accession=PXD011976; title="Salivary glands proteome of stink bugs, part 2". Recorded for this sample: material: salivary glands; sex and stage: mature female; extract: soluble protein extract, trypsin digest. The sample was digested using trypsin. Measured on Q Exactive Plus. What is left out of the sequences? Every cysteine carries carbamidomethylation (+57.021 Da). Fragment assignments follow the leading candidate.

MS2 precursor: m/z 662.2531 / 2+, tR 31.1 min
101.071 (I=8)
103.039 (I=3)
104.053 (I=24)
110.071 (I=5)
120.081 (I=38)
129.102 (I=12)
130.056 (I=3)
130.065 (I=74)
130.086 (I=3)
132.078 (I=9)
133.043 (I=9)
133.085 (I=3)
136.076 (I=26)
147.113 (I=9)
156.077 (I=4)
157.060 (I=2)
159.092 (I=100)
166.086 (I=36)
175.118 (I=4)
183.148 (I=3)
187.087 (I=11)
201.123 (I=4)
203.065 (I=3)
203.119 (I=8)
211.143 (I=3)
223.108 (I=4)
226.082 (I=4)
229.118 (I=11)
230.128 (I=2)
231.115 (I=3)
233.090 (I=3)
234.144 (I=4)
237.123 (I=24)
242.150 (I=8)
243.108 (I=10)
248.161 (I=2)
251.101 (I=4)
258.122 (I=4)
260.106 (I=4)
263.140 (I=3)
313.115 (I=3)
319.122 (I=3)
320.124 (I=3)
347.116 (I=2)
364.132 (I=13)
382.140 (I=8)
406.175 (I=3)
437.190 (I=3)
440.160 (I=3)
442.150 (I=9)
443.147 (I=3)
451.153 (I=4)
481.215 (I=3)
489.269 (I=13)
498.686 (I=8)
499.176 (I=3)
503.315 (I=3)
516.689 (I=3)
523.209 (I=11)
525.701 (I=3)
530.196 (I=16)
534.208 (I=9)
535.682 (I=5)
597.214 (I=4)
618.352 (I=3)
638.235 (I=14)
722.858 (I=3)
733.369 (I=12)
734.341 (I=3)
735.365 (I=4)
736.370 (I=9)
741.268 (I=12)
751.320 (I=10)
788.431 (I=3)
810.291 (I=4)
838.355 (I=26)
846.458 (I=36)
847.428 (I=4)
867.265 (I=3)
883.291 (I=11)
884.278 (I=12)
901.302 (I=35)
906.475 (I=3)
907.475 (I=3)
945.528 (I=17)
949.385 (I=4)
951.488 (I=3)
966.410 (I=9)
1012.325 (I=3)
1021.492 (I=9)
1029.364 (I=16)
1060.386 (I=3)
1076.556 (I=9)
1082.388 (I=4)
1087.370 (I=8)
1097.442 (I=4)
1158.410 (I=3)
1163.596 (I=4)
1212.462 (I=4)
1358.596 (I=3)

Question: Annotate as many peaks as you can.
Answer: 166.086 = y1; 237.123 = y2; 243.108 = b2; 437.190 = b4; 597.214 = b5; 741.268 = b7; 901.302 = b8; 451.153 = b8 2+; 1087.370 = b9; 1158.410 = b10; 226.082 = b2-NH3; 883.291 = b8-H2O; 884.278 = b8-NH3; 442.150 = b8-H2O 2+; 535.682 = b9-NH3 2+; 101.071 = immonium Q; 110.071 = immonium H; 120.081 = immonium F; 133.043 = immonium C(cam); 159.092 = immonium W

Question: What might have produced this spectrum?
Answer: NQGHCGSCWAF - secure